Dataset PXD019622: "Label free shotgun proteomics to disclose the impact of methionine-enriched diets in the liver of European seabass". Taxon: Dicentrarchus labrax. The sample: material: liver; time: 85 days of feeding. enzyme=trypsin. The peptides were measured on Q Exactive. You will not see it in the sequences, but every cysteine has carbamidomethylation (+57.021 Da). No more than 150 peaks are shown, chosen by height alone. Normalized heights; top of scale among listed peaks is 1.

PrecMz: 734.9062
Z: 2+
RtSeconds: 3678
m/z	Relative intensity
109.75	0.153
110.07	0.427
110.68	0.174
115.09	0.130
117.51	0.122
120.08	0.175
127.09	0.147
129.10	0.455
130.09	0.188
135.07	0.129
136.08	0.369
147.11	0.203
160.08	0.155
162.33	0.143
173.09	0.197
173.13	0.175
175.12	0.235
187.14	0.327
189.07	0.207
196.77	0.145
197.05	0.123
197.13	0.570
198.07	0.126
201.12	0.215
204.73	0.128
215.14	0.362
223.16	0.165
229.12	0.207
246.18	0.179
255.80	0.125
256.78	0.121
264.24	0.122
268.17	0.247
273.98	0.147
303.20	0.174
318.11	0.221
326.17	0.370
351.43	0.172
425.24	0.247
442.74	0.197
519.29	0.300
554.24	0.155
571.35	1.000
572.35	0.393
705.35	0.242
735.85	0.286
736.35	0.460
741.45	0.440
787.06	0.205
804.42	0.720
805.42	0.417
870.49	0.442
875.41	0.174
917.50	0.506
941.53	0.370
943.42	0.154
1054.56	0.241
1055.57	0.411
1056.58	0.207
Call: ITAQNAEGLPVEVK
Confidence: 0.99
Mods: none; Error: +3.1 ppm; Intensity explained: 43%; Backbone bonds with an ion: 8 of 13; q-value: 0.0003; Measured neutral mass: 1467.798 Da; Order not fixed by the main ion series: I1-T2, A3-Q4, G8-L9, P10-E12
Peak assignments: 147.11 is y1, 246.18 is y2, 571.35 is y5, 741.45 is y7, 870.49 is y8, 941.53 is y9, 1055.57 is y10, 215.14 is b2, 129.10 is y1-H2O, 130.09 is y1-NH3, 519.29 is y10-H2O 2+, 197.13 is b2-H2O, 268.17 is b3-H2O, 187.14 is a2, 326.17 is int. PVE, 425.24 is int. PVEV, 572.35 is y5 M+1, 1056.58 is y10 M+1